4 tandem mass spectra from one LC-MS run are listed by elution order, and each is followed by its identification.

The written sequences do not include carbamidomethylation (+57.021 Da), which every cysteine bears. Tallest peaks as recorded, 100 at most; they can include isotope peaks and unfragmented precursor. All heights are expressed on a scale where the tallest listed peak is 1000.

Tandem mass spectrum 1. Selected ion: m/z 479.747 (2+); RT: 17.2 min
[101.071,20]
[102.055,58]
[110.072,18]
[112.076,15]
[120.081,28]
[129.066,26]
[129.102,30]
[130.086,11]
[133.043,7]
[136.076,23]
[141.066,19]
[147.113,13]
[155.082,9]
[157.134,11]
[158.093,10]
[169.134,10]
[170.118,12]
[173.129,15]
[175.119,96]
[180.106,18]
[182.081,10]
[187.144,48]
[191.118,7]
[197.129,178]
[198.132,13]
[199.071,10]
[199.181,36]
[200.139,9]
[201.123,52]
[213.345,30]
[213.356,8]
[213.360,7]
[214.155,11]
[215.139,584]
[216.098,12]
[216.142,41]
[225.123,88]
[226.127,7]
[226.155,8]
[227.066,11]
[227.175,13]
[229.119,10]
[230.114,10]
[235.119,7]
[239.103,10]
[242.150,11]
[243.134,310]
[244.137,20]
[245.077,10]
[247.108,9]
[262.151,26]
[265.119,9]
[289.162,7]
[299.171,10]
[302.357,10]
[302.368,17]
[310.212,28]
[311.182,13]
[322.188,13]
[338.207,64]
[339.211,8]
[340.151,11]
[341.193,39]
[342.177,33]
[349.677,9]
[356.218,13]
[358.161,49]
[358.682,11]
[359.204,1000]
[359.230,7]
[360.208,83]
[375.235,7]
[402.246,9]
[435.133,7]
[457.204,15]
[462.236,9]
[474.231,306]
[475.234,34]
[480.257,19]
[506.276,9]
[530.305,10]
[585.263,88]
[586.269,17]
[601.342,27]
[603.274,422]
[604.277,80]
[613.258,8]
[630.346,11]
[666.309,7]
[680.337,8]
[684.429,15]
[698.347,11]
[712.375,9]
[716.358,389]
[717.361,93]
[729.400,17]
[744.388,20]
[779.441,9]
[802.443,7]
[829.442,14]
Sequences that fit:
1) ELLEDPSR [0.99]
Fragment matches:
| m/z | ion |
|---|---|
| 359.20 | y_3 |
| 215.14 | a_2 |
| 603.27 | y_5 |
| 716.36 | y_6 |
| 243.13 | b_2 |
| 474.23 | y_4 |
| 175.12 | y_1 |
| 717.36 | y_6 iso1 |
| 585.26 | y_5-H2O |
| 225.12 | b_2-H2O |
| 360.21 | y_3 iso1 |
| 604.28 | y_5 iso1 |
| 338.21 | b_3-H2O |
| 102.06 | a_1 |
| 358.16 | int. LED |
| 216.14 | a_2 iso1 |
| 341.19 | y_3-H2O |
| 199.18 | int. LL-CO |
| 475.23 | y_4 iso1 |
| 342.18 | y_3-NH3 |
| 262.15 | y_2 |
| 244.14 | b_2 iso1 |
| 586.27 | y_5-H2O iso1 |
| 457.20 | y_4-NH3 |
| 829.44 | y_7 |
| 227.18 | int. LL |
| 356.22 | b_3 |
| 358.68 | y_6 2+ |
| 227.07 | int. ED-H2O |
| 340.15 | int. LED-H2O |
| 698.35 | y_6-H2O |
| 245.08 | int. ED |
| 158.09 | y_1-NH3 |
| 349.68 | y_6-H2O 2+ |
| 339.21 | b_3-H2O iso1 |
| 226.13 | b_2-H2O iso1 |

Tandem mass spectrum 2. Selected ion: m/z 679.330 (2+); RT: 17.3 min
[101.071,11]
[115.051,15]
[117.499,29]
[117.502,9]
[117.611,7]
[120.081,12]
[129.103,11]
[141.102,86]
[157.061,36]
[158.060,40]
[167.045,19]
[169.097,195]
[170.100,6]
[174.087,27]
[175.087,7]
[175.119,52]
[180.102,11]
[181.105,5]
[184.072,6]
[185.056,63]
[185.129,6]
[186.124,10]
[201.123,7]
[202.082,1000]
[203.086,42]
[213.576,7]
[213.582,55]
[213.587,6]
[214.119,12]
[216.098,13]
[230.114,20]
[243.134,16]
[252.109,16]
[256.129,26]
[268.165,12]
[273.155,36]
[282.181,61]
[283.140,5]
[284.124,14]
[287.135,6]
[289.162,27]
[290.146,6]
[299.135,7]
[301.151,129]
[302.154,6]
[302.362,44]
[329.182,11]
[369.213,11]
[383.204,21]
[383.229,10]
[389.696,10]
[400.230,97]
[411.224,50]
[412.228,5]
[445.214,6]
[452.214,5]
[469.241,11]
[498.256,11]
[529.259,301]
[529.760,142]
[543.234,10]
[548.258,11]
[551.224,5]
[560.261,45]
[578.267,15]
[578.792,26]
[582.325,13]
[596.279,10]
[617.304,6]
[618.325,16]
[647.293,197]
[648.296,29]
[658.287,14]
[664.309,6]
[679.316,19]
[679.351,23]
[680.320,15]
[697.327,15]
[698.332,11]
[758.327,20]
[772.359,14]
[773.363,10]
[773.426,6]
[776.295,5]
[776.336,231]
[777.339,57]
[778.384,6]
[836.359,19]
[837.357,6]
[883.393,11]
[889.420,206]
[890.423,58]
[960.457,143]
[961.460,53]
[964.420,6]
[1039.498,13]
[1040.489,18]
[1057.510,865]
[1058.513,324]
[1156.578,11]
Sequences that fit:
1) SNVPALESCPQR [0.99]
Fragment matches:
| m/z | ion |
|---|---|
| 202.08 | b_2 |
| 1057.51 | y_9 |
| 1058.51 | y_9 iso1 |
| 529.26 | y_9 2+ |
| 776.34 | y_6 |
| 889.42 | y_7 |
| 647.29 | y_5 |
| 169.10 | int. PA |
| 960.46 | y_8 |
| 529.76 | y_9 2+ iso1 |
| 301.15 | b_3 |
| 400.23 | y_3 |
| 141.10 | int. PA-CO |
| 185.06 | b_2-NH3 |
| 282.18 | int. PAL |
| 890.42 | y_7 iso1 |
| 777.34 | y_6 iso1 |
| 961.46 | y_8 iso1 |
| 175.12 | y_1 |
| 411.22 | int. PALE |
| 560.26 | y_4 |
| 203.09 | b_2 iso1 |
| 273.16 | a_3 |
| 648.30 | y_5 iso1 |
| 174.09 | a_2 |
| 578.79 | y_10 2+ |
| 383.20 | y_3-NH3 |
| 758.33 | y_6-H2O |
| 1040.49 | y_9-NH3 |
| 243.13 | int. LE |
| 658.29 | int. PALESC |
| 284.12 | b_3-NH3 |
| 1039.50 | y_9-H2O |
| 582.33 | b_6 |
| 214.12 | int. NV |
| 268.17 | int. VPA |
| 101.07 | Q immonium |
| 1156.58 | y_10 |
| 498.26 | int. PALES |
| 469.24 | b_5 |
| 543.23 | y_4-NH3 |
| 186.12 | int. NV-CO |
| 185.13 | int. AL |
| 184.07 | b_2-H2O |
| 302.15 | b_3 iso1 |
| 445.21 | y_7 2+ |
| 170.10 | int. PA iso1 |
| 452.21 | b_5-NH3 |
| 283.14 | b_3-H2O |
| 412.23 | int. PALE iso1 |

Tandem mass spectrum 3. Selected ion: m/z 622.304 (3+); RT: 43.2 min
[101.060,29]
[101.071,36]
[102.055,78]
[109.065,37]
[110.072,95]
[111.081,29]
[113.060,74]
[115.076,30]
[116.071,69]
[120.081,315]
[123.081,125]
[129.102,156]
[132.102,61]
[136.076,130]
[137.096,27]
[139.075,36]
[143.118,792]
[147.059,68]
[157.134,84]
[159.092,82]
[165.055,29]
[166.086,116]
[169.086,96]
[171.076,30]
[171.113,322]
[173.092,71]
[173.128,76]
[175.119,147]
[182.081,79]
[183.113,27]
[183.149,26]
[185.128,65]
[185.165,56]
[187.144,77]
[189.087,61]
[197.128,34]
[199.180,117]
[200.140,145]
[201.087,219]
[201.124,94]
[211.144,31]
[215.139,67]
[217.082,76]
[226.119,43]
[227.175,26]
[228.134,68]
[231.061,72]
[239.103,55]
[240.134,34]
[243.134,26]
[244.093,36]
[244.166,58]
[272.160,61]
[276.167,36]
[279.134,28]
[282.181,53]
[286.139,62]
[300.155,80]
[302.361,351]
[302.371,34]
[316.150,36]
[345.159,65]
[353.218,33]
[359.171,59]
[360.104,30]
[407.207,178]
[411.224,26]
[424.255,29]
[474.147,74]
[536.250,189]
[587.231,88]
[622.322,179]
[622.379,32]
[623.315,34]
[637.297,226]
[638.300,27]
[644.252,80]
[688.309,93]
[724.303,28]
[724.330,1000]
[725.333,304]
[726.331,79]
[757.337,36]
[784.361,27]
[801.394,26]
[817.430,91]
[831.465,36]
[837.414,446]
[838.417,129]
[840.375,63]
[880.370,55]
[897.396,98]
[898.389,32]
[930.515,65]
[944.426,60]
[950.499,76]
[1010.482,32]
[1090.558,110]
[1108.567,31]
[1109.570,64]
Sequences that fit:
1) AVDDENLGTLISTEMTR [0.99]
Fragment matches:
| m/z | ion |
|---|---|
| 724.33 | y_6 |
| 143.12 | a_2 |
| 837.41 | y_7 |
| 171.11 | b_2 |
| 725.33 | y_6 iso1 |
| 637.30 | y_5 |
| 536.25 | y_4 |
| 407.21 | y_3 |
| 175.12 | y_1 |
| 200.14 | int. NL-CO |
| 838.42 | y_7 iso1 |
| 199.18 | int. LI-CO |
| 1090.56 | y_10-H2O |
| 897.40 | b_9-H2O |
| 201.12 | int. IS |
| 644.25 | b_6 |
| 726.33 | y_6 iso2 |
| 102.06 | E immonium |
| 187.14 | int. TL-CO |
| 173.13 | int. IS-CO |
| 950.50 | y_8 |
| 474.15 | int. DDEN |
| 231.06 | int. DD |
| 228.13 | int. NL |
| 215.14 | int. TL |
| 286.14 | b_3 |
| 189.09 | int. ST |
| 272.16 | int. LGT |
| 244.09 | int. EN |
| 276.17 | y_2 |
| 757.34 | b_7 |
| 197.13 | int. TL-H2O |
| 1010.48 | b_10-H2O |
| 1108.57 | y_10 |
| 360.10 | int. DDE |
| 171.08 | int. ST-H2O |
| 183.11 | int. IS-H2O |
| 638.30 | y_5 iso1 |
| 227.18 | int. LI |

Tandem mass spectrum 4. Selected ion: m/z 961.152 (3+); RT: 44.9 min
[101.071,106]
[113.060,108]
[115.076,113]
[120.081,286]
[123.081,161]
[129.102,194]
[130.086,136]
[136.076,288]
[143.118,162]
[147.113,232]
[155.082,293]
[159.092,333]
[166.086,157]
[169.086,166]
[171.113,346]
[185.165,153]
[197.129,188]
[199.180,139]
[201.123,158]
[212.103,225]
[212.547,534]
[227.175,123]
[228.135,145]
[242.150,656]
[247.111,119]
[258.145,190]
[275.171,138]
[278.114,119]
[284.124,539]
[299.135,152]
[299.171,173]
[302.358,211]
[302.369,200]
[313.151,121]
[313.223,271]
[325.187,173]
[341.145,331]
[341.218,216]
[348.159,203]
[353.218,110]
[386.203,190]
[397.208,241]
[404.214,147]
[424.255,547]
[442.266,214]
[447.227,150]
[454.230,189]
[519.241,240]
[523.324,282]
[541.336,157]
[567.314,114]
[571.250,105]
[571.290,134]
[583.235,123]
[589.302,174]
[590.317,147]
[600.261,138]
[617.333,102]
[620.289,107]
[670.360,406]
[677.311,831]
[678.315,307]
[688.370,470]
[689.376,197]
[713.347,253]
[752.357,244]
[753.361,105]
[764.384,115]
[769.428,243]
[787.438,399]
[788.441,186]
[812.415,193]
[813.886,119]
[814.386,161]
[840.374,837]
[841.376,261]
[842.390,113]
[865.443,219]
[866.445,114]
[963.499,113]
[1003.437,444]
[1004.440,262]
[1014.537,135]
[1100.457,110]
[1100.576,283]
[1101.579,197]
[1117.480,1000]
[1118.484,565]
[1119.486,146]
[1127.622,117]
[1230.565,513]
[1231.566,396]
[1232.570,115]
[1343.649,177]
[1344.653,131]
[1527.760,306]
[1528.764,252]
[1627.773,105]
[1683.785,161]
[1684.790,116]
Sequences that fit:
1) VAAVTVM[Oxidation]VPNSLGPGELINYYGTDEQK [0.99]
Fragment matches:
| m/z | ion |
|---|---|
| 1117.48 | y_9 |
| 840.37 | y_7 |
| 677.31 | y_6 |
| 242.15 | b_3 |
| 1118.48 | y_9 iso1 |
| 424.26 | b_5-H2O |
| 284.12 | int. PGE |
| 1230.57 | y_10 |
| 688.37 | b_7 |
| 1003.44 | y_8 |
| 670.36 | b_7-H2O |
| 787.44 | b_8 |
| 1231.57 | y_10 iso1 |
| 171.11 | b_2 |
| 341.15 | int. GPGE |
| 678.32 | y_6 iso1 |
| 155.08 | int. GP |
| 136.08 | Y immonium |
| 523.32 | b_6-H2O |
| 313.22 | a_4 |
| 1004.44 | y_8 iso1 |
| 841.38 | y_7 iso1 |
| 769.43 | b_8-H2O |
| 397.21 | int. PGEL |
| 519.24 | y_4 |
| 147.11 | y_1 |
| 212.10 | int. PN |
| 341.22 | b_4 |
| 442.27 | b_5 |
| 348.16 | int. TVM[Oxidation] |
| 689.38 | b_7 iso1 |
| 129.10 | y_1-H2O |
| 386.20 | y_3-H2O |
| 258.15 | y_2-NH3 |
| 197.13 | int. VP |
| 788.44 | b_8 iso1 |
| 1343.65 | y_11 |
| 325.19 | int. LGPG |
| 143.12 | a_2 |
| 814.39 | y_14 2+ iso1 |
| 1683.79 | y_15 |
| 201.12 | int. VT |
| 541.34 | b_6 |
| 299.14 | int. PNS |
| 447.23 | int. VTVM[Oxidation] |
| 404.21 | y_3 |
| 1119.49 | y_9 iso2 |
| 228.14 | int. IN |
| 199.18 | int. LI-CO |
| 275.17 | y_2 |
| 130.09 | y_1-NH3 |
| 1344.65 | y_11 iso1 |
| 227.18 | int. LI |
| 813.89 | y_14 2+ |
| 278.11 | int. NY |
| 247.11 | int. VM[Oxidation] |
| 1684.79 | y_15 iso1 |
| 1232.57 | y_10 iso2 |
| 842.39 | y_15 2+ |
| 1100.46 | y_9-NH3 |
| 620.29 | y_5 |
| 101.07 | Q immonium |

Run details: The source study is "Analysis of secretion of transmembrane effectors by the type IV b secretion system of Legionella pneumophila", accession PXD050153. Derived from Legionella pneumophila. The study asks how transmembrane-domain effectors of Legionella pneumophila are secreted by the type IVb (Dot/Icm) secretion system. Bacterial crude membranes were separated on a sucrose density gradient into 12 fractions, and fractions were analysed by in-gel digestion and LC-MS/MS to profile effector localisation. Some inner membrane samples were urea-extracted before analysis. Proteins were digested with trypsin. Data were collected with HCD fragmentation on Q Exactive.